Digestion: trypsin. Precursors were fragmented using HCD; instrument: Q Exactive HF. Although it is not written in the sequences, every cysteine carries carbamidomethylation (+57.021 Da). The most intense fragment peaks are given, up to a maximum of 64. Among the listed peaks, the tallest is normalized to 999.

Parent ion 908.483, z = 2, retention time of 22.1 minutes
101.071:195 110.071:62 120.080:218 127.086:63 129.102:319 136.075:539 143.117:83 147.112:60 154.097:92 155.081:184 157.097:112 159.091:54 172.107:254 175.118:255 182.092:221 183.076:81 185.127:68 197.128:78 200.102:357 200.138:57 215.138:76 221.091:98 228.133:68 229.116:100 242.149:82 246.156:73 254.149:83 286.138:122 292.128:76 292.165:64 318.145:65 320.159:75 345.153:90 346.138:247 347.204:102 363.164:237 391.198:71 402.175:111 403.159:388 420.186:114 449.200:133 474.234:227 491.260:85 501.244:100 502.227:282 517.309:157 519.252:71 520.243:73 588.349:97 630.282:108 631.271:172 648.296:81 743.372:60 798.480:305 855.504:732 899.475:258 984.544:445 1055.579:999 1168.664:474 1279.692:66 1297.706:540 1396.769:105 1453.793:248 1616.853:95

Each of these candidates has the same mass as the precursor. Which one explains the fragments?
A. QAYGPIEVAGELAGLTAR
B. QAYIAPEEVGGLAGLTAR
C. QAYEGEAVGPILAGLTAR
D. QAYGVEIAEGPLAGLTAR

Pick D, QAYGVEIAEGPLAGLTAR. Matching the b and y ions to the spectrum gives 11 for A, 9 for B, 9 for C and 19 for D.

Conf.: 0.99
Matched peaks:
175.118: y1
246.156: y2
347.204: y3
517.309: y5
588.349: y6
798.480: y8
855.504: y9
984.544: y10
1055.579: y11
1168.664: y12
1297.706: y13
1396.769: y14
1453.793: y15
1616.853: y16
200.102: b2
363.164: b3
420.186: b4
519.252: b5
648.296: b6
1279.692: y13-H2O
182.092: b2-H2O
183.076: b2-NH3
345.153: b3-H2O
346.138: b3-NH3
402.175: b4-H2O
403.159: b4-NH3
501.244: b5-H2O
502.227: b5-NH3
630.282: b6-H2O
631.271: b6-NH3
743.372: b7-H2O
101.071: a1
172.107: a2
491.260: a5
899.475: parent-H2O^2+
127.086: int GP-CO
129.102: int GV-CO
155.081: int GP
157.097: int GV
185.127: int IA
197.128: int LT-H2O
215.138: int LT
221.091: int YG
229.116: int VE
242.149: int LAG
286.138: int GVE
292.128: int AYG
320.159: int YGV
391.198: int AYGV
449.200: int YGVE
136.075: Y immonium